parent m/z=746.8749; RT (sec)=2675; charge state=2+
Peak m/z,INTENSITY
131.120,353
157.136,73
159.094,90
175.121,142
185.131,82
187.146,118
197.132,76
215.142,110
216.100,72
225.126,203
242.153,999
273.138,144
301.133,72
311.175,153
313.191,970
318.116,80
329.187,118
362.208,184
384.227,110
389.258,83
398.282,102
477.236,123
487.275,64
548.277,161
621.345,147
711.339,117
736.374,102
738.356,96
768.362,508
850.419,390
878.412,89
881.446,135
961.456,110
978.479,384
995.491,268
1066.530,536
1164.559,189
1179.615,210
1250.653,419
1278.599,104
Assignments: 175.121 [y1], 389.258 [y3], 621.345 [y5], 736.374 [y6], 850.419 [y7], 978.479 [y8], 1164.559 [y9], 1278.599 [y10], 215.142 [b2], 329.187 [b3], 961.456 [y8-NH3], 197.132 [b2-H2O], 311.175 [b3-H2O], 187.146 [a2], 738.356 [precursor-NH3++], 159.094 [W immonium]
Possible peptides:
1. ITNWQNDTMTIR - 0.99
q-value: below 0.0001; Neutral mass: 1491.735 Da

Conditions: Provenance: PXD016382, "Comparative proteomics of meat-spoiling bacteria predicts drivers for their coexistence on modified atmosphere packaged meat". Sample details: material: bacterial cells; medium: meat simulation medium; time: exponential growth phase. Peptides were produced with trypsin as the protease. How were the spectra acquired? On Q Exactive HF-X, using HCD.